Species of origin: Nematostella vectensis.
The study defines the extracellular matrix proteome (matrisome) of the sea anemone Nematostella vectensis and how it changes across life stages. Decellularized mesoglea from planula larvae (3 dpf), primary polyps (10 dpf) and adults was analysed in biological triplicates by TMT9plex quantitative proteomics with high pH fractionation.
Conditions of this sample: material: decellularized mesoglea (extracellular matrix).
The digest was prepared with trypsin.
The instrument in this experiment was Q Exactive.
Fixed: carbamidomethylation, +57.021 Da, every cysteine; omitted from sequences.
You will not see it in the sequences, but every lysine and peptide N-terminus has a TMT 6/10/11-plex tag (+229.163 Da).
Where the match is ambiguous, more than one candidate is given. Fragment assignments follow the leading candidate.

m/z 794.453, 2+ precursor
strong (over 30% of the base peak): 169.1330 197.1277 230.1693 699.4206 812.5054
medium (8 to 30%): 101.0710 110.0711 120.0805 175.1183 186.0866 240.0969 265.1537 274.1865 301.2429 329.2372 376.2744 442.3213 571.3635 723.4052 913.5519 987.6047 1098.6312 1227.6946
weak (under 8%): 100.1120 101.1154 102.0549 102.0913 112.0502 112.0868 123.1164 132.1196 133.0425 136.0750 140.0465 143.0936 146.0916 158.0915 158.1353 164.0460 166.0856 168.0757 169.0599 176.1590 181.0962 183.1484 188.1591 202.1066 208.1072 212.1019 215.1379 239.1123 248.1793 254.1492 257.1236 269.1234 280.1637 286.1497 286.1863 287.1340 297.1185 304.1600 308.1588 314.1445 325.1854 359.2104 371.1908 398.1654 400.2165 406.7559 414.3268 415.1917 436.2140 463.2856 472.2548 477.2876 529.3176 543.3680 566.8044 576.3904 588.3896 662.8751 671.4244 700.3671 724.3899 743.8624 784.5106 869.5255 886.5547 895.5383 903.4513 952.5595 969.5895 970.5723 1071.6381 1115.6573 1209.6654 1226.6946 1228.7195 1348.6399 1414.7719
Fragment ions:
101.0710,imm. Q
102.0549,imm. E
120.0805,imm. F
166.0856,y1
230.1693,tag ion
265.1537,y2
269.1234,int. TGQ-18
287.1340,int. TGQ
301.2429,a1
314.1445,int. GQQ
325.1854,int. QPV
329.2372,b1
371.1908,int. LEQ
400.2165,int. QLTG
414.3268,a2
415.1917,int. TGQQ
442.3213,b2
472.2548,y4-18
543.3680,a3
571.3635,b3
671.4244,a4
699.4206,b4
784.5106,a5
812.5054,b5
895.5383,b6-18
913.5519,b6
952.5595,b7-18
970.5723,b7
1098.6312,b8
1209.6654,b9-17
1226.6946,b9
1227.6946,b9 iso1
Proposed peptide: VLEQLTGQQPVF
Reliability: 0.99
Calculated monoisotopic mass: 1586.8871 Da | Backbone bonds with an ion: 11 of 11 | Protein's organism: Nematostella vectensis | Neutral mass: 1586.891 Da